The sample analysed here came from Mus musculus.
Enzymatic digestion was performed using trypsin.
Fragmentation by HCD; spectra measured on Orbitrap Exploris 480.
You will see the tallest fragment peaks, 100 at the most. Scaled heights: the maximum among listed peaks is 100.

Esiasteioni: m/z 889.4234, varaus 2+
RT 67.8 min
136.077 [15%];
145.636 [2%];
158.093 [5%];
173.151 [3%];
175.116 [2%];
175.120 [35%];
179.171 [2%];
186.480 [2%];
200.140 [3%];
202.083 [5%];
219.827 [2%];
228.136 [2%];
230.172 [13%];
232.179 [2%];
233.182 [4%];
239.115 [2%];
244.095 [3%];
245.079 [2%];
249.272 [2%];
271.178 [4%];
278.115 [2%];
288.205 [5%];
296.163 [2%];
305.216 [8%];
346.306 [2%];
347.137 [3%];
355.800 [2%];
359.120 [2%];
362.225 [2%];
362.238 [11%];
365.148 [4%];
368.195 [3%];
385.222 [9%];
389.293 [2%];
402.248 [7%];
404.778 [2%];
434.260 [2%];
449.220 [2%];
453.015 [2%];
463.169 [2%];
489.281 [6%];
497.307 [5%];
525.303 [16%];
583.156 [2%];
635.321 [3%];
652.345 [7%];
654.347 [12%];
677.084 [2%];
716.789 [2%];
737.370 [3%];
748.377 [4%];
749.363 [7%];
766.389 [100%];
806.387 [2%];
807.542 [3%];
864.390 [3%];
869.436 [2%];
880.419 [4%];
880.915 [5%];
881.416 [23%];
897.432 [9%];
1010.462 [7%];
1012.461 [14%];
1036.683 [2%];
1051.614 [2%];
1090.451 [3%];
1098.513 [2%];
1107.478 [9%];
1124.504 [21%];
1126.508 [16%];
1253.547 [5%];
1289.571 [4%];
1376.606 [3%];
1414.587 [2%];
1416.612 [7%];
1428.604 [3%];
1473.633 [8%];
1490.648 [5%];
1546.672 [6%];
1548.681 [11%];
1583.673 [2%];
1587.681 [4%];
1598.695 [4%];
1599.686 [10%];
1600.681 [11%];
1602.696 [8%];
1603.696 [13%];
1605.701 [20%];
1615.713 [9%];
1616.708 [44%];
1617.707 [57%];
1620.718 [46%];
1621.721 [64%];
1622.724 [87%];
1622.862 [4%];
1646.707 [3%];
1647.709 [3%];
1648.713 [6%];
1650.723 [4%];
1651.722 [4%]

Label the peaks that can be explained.
mz,ion
175.120,y1 +R
288.205,y2 +I
402.248,y3 +N
489.281,y4 +S
652.345,y5 +Y
766.389,y6 +N
881.416,y7 +D
1010.462,y8 +E
1124.504,y9 +N
1253.547,y10 +E
1416.612,y11 +Y
362.238,b1 +(+304.21)-G
525.303,b2 +Y
654.347,b3 +E
897.432,b5 +NE
1012.461,b6 +D
1126.508,b7 +N
1289.571,b8 +Y
1376.606,b9 +S
1490.648,b10 +N
158.093,y1-NH3
271.178,y2-NH3
385.222,y3-NH3
635.321,y5-NH3
748.377,y6-H2O
749.363,y6-NH3
864.390,y7-NH3
1107.478,y9-NH3
497.307,a2
869.436,a5
1098.513,a7
880.419,precursor-H2O 2+
880.915,precursor-NH3 2+
200.140,internal NI-CO
202.083,internal SN
228.136,internal NI
244.095,internal EN
245.079,internal ED
278.115,internal NY
347.137,internal NYS-H2O
359.120,internal NED
365.148,internal NYS
136.077,Imm-Y
305.216,intact tag

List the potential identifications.
(+304.21)-GYENEDNYSNIR
Match probability: 0.99

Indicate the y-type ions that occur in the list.
y1, y2, y3, y4, y5, y6, y7, y8, y9, y10 and y11.